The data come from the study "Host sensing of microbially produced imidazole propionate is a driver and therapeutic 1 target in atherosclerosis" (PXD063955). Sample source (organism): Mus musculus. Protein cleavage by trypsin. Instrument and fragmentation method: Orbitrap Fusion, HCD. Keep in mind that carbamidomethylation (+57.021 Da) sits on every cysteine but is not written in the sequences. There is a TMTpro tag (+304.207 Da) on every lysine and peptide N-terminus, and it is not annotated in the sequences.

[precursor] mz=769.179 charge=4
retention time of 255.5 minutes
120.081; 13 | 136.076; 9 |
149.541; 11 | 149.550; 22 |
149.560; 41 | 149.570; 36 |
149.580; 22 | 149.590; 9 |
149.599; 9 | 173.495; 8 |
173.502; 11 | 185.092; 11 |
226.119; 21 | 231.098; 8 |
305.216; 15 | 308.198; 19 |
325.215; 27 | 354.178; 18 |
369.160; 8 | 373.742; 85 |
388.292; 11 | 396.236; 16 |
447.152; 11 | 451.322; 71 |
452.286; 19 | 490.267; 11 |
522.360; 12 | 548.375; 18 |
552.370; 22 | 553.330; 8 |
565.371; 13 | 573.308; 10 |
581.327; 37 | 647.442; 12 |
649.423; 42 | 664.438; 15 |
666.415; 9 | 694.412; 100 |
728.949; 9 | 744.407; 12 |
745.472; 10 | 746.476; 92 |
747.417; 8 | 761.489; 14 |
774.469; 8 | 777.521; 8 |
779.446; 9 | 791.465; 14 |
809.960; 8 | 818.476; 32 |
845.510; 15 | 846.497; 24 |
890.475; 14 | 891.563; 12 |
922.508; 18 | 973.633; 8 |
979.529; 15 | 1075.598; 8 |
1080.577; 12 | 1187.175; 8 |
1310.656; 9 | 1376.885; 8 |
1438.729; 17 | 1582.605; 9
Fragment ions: y1 +K = 451.32, y2 +T = 552.37, y3 +P = 649.42, y3++ = 325.22, y4 +P = 746.48, y4++ = 373.74, y12++ = 818.48, b1 +F = 452.29, b2 +E = 581.33, b3 +L = 694.41, b4 +P = 791.47, b5 +M = 922.51, b6 +G = 979.53, b7 +T = 1080.58, b9 +TE = 1310.66, b10 +Q = 1438.73, y12-NH3++ = 809.96, a2 = 553.33, a3 = 666.42, int QP = 226.12, int TE = 231.10, int PPL = 308.20, int PQQ = 354.18, imm. F = 120.08, cleaved tag = 305.22
Top candidate: FELPMGTTEQPPLPQQTQPPTK
Match probability: 0.90
Elemental formula: C126[13C]14H223N29[15N]4O41S; Intensity explained: 59%; Backbone bonds with an ion: 13 of 21; Taxon: Mus musculus; Stretches of unproven order: T8-E9, P11-Q18